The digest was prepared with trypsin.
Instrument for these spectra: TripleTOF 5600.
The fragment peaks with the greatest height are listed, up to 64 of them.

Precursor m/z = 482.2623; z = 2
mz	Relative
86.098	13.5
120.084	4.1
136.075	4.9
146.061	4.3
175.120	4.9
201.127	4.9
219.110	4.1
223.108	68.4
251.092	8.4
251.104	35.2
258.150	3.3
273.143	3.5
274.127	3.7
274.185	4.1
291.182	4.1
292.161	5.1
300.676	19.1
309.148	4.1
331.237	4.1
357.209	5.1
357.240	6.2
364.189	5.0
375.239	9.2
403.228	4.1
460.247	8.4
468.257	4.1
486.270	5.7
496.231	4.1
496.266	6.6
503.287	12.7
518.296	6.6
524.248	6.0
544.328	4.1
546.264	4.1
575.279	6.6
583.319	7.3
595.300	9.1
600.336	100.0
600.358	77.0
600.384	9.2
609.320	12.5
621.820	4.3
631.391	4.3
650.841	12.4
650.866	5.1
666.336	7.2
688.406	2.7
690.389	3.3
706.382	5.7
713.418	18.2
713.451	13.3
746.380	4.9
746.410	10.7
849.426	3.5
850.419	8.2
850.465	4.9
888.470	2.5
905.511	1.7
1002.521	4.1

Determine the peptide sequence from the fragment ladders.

The neutral mass calculated from the precursor m/z 482.2623 and charge 2+ is 962.510 Da.

y ladder, read from the C-terminal end, beginning with water plus a proton (19.018):
y1 175.120: +156.102 = R
y2 274.185: +99.065 = V
y3 375.239: +101.054 = T
y4 503.287: +128.048 = Q
y5 600.336: +97.049 = P
y6 713.418: +113.082 = L/I
MH+ minus the last y ion: 250.10 = a gap that could be S + Y

The b ladder begins at 1.007 (a proton) and is read from the N-terminus:
b2 251.104: +250.097 = a gap that could be S + Y
b3 364.189: +113.085 = L/I

From these steps alone: [250.097]LPQTVR. Any L could be I.

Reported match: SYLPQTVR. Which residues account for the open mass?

SY accounts for the 250.097 gap (calc. 250.095).
Calculated mass 962.519 Da; observed 962.510 Da.

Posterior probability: 99%
Fragment ions: 86.10 = imm L/I | 136.08 = imm Y | 175.12 = y1 | 223.11 = a2 | 251.10 = b2 | 274.19 = y2 | 292.16 = y5-NH3(2+) | 300.68 = y5(2+) | 364.19 = b3 | 375.24 = y3 | 486.27 = y4-NH3 | 503.29 = y4 | 583.32 = y5-NH3 | 600.34 = y5 | 713.42 = y6